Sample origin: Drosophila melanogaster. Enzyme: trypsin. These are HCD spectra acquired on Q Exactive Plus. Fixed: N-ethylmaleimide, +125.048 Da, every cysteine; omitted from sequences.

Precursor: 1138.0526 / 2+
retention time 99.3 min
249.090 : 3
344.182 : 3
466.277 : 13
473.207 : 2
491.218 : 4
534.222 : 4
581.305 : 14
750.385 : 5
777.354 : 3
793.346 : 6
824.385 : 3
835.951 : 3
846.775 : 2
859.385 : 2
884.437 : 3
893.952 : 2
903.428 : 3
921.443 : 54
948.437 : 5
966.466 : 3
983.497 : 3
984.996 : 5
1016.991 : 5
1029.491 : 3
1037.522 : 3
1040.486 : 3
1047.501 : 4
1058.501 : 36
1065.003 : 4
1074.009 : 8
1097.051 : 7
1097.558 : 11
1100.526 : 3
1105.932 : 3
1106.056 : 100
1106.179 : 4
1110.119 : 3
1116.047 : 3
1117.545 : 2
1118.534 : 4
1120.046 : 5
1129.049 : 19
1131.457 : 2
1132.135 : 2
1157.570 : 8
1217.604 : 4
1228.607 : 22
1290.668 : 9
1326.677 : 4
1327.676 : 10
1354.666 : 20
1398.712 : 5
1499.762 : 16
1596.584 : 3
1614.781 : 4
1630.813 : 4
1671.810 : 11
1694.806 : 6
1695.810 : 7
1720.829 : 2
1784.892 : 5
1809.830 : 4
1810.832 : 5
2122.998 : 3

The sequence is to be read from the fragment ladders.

The precursor m/z of 1138.0526 at charge 2+ translates to a neutral mass of 2274.091 Da.

y ladder as read from the C-terminus, with water plus a proton (19.018) as the base:
y? 466.277: +447.259 = a gap that this step does not resolve
y? 581.305: +115.028 = D
y? 824.385: +243.080 = tentatively D + Q, or E + N, order unknown
y? 921.443: +97.058 = P
y? 1058.501: +137.058 = H
y? 1157.570: +99.069 = V
y? 1228.607: +71.037 = A
y? 1327.676: +99.069 = V
y? 1398.712: +71.036 = A
y? 1499.762: +101.050 = T
y? 1614.781: +115.019 = D
y? 1671.810: +57.029 = G
y? 1784.892: +113.082 = L/I
Gap from the last y ion to MH+: 490.21 = a gap that this step does not resolve

b ladder, read from the N-terminal end, beginning with a proton (1.007):
b? 344.182: +343.175 = a gap that this step does not resolve
b? 491.218: +147.036 = M(+15.99)
b? 948.437: +457.219 = a gap that this step does not resolve
b? 1047.501: +99.064 = V
b? 1118.534: +71.033 = A
b? 1217.604: +99.070 = V
b? 1354.666: +137.062 = H
b? 1694.806: +340.140 = a gap that this step does not resolve
b? 1809.830: +115.024 = D
From: last b ion; to: whole peptide (MH+ - H2O); difference: 447.26 = a gap that this step does not resolve

What the steps support is <343.175>M(ox)LGDTAVAVHP<243.080>D<447.259>; they leave the rest open. Any L could be I.

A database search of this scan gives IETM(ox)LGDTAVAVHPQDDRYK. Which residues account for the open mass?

The gap of 343.175 is IET, calculated 343.174.
The gap of 243.080 is QD, calculated 243.086.
The gap of 447.259 is RYK, calculated 447.259.
The whole peptide comes to 2274.095 Da, against 2274.091 measured.

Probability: 99%
Fragment assignments: 249.090 (internal TM(ox)), 344.182 (b3+), 466.277 (y3+), 473.207 (b4-H2O+), 491.218 (b4+), 581.305 (y4+), 750.385 (y13++), 824.385 (y6+), 859.385 (b8-H2O+), 884.437 (y16-NH3++), 903.428 (y7-H2O+), 921.443 (y7+), 948.437 (b9+), 966.466 (y17++), 984.996 (y18-CH4SO++), 1016.991 (y18++), 1029.491 (b10-H2O+), 1040.486 (y8-H2O+), 1047.501 (b10+), 1058.501 (y8+), 1065.003 (b19++), 1100.526 (b11-H2O+), 1106.056 (precursor-CH4SO++), 1118.534 (b11+), 1129.049 (precursor-H2O++), 1157.570 (y9+), 1217.604 (b12+), 1228.607 (y10+), 1290.668 (b13-CH4SO+), 1326.677 (a13+), 1327.676 (y11+), 1354.666 (b13+), 1398.712 (y12+), 1499.762 (y13+), 1614.781 (y14+), 1630.813 (b16-CH4SO+), 1671.810 (y15+), 1694.806 (b16+), 1695.810 (b16+ iso1), 1784.892 (y16+), 1809.830 (b17+), 1810.832 (b17+ iso1)